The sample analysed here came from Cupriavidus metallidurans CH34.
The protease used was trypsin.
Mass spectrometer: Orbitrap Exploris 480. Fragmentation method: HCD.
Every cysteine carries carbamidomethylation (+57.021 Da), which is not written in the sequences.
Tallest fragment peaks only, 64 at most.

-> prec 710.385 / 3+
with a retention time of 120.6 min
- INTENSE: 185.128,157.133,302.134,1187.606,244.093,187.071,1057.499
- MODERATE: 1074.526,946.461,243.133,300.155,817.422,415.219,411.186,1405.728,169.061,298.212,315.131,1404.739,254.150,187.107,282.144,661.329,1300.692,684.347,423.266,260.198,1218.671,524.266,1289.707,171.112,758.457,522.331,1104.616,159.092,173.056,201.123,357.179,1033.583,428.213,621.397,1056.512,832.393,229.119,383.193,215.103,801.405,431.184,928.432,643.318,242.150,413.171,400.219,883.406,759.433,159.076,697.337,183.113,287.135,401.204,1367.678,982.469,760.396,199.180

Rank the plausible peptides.
LALADGAIDANAFQHVVYLK (secure, 99%)

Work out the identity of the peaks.
- 157.133: a_2
- 185.128: b_2
- 242.150: int GAI
- 244.093: int ADG
- 260.198: y_2
- 298.212: b_3
- 300.155: int LAD
- 315.131: int ADGA
- 357.179: int LADG
- 423.266: y_3
- 522.331: y_4
- 621.397: y_5
- 758.457: y_6
- 1033.583: y_8
- 1104.616: y_9
- 1218.671: y_10
- 1289.707: y_11
- 1404.739: y_12

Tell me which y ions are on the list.
y2, y3, y4, y5, y6, y8, y9, y10, y11 and y12.

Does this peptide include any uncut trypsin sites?
None.

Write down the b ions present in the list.
b2 and b3.